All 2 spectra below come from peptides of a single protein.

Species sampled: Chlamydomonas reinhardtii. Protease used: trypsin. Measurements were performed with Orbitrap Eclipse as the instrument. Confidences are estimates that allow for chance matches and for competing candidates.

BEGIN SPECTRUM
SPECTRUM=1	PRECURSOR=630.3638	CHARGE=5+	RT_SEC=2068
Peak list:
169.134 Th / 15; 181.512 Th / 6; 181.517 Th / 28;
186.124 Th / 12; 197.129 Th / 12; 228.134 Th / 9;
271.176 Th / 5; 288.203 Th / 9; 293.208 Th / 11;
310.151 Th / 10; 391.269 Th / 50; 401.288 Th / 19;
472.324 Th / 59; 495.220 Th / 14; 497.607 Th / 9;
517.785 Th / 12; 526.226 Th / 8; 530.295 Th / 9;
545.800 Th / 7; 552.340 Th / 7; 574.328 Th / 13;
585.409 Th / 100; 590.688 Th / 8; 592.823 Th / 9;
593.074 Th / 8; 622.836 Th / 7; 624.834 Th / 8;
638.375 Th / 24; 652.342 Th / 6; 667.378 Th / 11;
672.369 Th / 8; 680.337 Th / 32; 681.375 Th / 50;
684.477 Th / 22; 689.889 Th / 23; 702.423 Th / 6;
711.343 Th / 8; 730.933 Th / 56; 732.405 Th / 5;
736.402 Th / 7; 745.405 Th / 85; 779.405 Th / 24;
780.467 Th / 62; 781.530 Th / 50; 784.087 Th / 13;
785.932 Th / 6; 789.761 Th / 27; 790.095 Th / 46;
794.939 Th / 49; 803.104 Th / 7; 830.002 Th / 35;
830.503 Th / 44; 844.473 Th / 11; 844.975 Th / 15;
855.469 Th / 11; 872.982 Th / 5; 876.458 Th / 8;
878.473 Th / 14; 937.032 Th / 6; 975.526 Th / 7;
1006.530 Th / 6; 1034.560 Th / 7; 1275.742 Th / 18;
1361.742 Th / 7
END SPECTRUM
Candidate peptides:
1. ATHTDGKPLLLDVQVVGKPGPNEPVIAILR, probability 99%
Annotated peaks: {"y2": 288.203, "y3": 401.288, "y4": 472.324, "y5": 585.409, "y5(2+)": 293.208, "y6": 684.477, "y7": 781.530, "y7(2+)": 391.269, "y12": 1275.742, "y12(2+)": 638.375, "y13(2+)": 702.423, "y14(2+)": 730.933, "y15(2+)": 780.467, "y16(2+)": 830.002, "b3": 310.151, "b5": 526.226, "b7": 711.343, "b10": 1034.560, "b10(2+)": 517.785, "b11(2+)": 574.328, "b13": 1361.742, "b13(2+)": 681.375, "b14(2+)": 745.405, "b15(2+)": 794.939, "b15(3+)": 530.295, "b16(2+)": 844.473, "b17(2+)": 872.982, "b18(2+)": 937.032, "b23(3+)": 789.761, "y2-NH3": 271.176, "b12-H2O(2+)": 622.836, "b13-H2O(2+)": 672.369, "b14-H2O(2+)": 736.402, "b15-H2O(2+)": 785.932, "int(PV-CO)": 169.134, "int(GK)": 186.124, "int(PV)": 197.129, "int(VQ)": 228.134, "int(PGPNE)": 495.220, "int(PLLLD)": 552.340, "b23(3+) 13C": 790.095, "y16(2+) 13C": 830.503, "b16(2+) 13C": 844.975}

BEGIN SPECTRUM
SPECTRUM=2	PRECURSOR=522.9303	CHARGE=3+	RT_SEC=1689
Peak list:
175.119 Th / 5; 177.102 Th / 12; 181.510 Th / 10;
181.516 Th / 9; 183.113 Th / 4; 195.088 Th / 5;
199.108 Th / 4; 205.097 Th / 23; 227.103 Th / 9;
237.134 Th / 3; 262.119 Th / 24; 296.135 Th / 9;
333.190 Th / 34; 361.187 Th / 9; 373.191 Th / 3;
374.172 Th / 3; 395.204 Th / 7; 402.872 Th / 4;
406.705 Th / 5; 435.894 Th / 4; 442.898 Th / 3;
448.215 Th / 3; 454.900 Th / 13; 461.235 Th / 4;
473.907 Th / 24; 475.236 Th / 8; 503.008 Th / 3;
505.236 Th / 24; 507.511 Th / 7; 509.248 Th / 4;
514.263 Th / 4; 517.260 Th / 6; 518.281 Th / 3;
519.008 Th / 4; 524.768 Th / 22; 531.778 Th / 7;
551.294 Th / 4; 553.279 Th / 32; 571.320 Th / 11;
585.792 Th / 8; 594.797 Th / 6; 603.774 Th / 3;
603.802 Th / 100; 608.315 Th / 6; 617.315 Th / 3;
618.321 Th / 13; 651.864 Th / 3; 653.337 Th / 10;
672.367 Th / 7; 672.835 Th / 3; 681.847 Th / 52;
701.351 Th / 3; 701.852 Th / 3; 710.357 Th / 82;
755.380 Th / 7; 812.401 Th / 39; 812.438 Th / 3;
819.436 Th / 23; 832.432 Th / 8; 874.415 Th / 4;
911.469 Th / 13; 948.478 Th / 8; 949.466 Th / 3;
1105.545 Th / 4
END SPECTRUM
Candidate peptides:
1. FGGVTGHVGHLGDGTR, probability 99%
Annotated peaks: {"y1": 175.119, "y3": 333.190, "y4": 448.215, "y5": 505.236, "y6": 618.321, "y9": 911.469, "y10(2+)": 524.768, "y11": 1105.545, "y11(2+)": 553.279, "y12(2+)": 603.802, "y13(2+)": 653.337, "y13(3+)": 435.894, "y14(2+)": 681.847, "y14(3+)": 454.900, "y15(2+)": 710.357, "y15(3+)": 473.907, "b2": 205.097, "b3": 262.119, "b4": 361.187, "b8": 755.380, "b9": 812.401, "b9(2+)": 406.705, "b10": 949.466, "b10(2+)": 475.236, "b11(2+)": 531.778, "y12-H2O(2+)": 594.797, "y14-H2O(2+)": 672.835, "y15-H2O(2+)": 701.351, "a2": 177.102, "parent-NH3(3+)": 517.260, "int(GH)": 195.088, "int(HV)": 237.134, "int(TGH)": 296.135, "int(VTGH)": 395.204, "y15-H2O(2+) 13C": 701.852}

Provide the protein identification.
TmcB/TmcC TPR repeats domain-containing protein (CHLRE_01g004124v5, A0A2K3E4X8).